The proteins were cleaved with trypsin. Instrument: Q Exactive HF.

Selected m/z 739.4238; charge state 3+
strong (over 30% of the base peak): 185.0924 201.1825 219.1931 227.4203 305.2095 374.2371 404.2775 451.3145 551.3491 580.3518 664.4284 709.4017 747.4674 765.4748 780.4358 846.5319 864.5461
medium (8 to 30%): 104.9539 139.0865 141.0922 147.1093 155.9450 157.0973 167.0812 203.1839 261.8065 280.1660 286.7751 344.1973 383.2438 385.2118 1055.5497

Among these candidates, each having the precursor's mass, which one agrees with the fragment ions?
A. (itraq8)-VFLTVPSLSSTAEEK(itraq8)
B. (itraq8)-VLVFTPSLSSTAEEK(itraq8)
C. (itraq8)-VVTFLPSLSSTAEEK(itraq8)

(itraq8)-VFLTVPSLSSTAEEK(itraq8), listed as A.

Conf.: 0.99
Identified fragments: y1+ at 451.3145, y2+ at 580.3518, y3+ at 709.4017, y4+ at 780.4358, y7+ at 1055.5497, b1+ at 404.2775, b2+ at 551.3491, b3+ at 664.4284, b4+ at 765.4748, b5+ at 864.5461, b4-H2O+ at 747.4674, b5-H2O+ at 846.5319, internal PS-CO at 157.0973, internal PS-H2O at 167.0812, internal PS at 185.0924, intact tag at 305.2095